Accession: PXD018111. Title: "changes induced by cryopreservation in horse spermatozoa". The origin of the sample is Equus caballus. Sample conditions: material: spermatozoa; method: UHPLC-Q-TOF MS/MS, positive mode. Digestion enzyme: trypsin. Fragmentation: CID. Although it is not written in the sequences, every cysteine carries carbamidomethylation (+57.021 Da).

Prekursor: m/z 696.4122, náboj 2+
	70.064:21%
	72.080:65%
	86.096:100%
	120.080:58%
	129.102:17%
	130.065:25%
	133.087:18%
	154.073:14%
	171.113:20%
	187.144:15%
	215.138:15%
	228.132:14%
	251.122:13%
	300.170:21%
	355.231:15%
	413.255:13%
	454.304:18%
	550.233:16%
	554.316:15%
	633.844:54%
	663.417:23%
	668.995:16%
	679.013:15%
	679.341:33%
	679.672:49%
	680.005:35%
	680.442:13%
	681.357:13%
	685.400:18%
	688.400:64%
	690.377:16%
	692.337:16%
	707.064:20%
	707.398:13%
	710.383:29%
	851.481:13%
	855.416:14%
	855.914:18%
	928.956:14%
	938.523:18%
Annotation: imm. V at 72.080, imm. L/I at 86.096, y1-H2O at 129.102, b2 at 171.113, b5 at 454.304, y7 at 851.481, y8 at 938.523
Proposed peptide: VAVALSDLVIYTK
P(correct): 90%
Calculated monoisotopic mass: 1390.8072 Da; Cleavages seen: 3 of 12; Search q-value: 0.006; Neutral mass: 1390.810 Da; Residues the ladder does not order: V1-A2, V3-L5, D7-K13